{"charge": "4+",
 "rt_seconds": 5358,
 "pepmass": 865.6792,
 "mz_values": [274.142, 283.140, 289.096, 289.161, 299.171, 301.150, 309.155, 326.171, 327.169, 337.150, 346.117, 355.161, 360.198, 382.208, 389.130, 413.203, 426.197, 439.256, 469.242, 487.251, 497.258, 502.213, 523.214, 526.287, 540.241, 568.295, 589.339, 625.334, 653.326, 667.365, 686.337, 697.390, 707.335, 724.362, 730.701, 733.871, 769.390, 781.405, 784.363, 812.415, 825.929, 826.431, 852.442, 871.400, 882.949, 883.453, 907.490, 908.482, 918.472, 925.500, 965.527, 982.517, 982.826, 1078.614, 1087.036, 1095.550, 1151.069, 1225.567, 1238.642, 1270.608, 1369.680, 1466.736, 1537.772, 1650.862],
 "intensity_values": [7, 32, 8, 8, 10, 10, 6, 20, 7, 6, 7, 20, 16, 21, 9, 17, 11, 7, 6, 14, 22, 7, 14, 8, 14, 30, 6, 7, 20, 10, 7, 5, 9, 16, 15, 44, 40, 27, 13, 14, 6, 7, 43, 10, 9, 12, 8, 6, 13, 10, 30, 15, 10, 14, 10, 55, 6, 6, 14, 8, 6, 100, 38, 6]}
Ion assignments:
  289.161 y2
  360.198 y3
  497.258 y4
  568.295 y5
  667.365 y6
  781.405 y7
  852.442 y8
  965.527 y9
  1078.614 y10
  1238.642 y11
  1369.680 y12
  1466.736 y13
  733.871 y13++
  1537.772 y14
  769.390 y14++
  1650.862 y15
  825.929 y15++
  882.949 y16++
  918.472 y17++
  1095.550 y21++
  730.701 y21+++
  301.150 b3
  487.251 b5
  697.390 b7
  812.415 b8
  925.500 b9
  982.517 b10
  1270.608 b12
  1087.036 y21-NH3++
  1151.069 y22-NH3++
  283.140 b3-H2O
  382.208 b4-H2O
  469.242 b5-H2O
  907.490 b9-H2O
  274.142 int(SVS)
  289.096 int(C[+57.0215]Q)
  299.171 int(ANI)
  326.171 int(PID)
  346.117 int(GC[+57.0215]Q)
  355.161 int(PGAE)
  389.130 int(PMC[+57.0215])
  413.203 int(SPID)
  426.197 int(PGAEA)
  439.256 int(PIDI)
  502.213 int(PMC[+57.0215]L)
  540.241 int(PGAEAN)
  686.337 int(PMC[+57.0215]LLA)
  826.431 y15++ 13C
  883.453 y16++ 13C
Leading candidate: NVSVSPIDIGC[+57.0215]QPGAEANIAPMC[+57.0215]LLANVAHANR
ID confidence: very high, 99%
Chemical formula: C145H239N45O47S3; Theoretical neutral mass: 3458.6857 Da; Error: +0.6 ppm; Share of listed intensity explained: 86%; Bonds covered: 23 of 32; Species: Homo sapiens; Precursor neutral mass: 3458.688 Da; Stretches of unproven order: N1-S3, V4-S5, P6-I7, C11-Q12, P13-E16, N32-R33

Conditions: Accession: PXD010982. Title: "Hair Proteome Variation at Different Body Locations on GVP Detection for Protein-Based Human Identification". Material from Homo sapiens was analysed. The sample: material: hair. The digest was prepared with trypsin. Spectra were acquired by HCD fragmentation; the instrument was Q Exactive.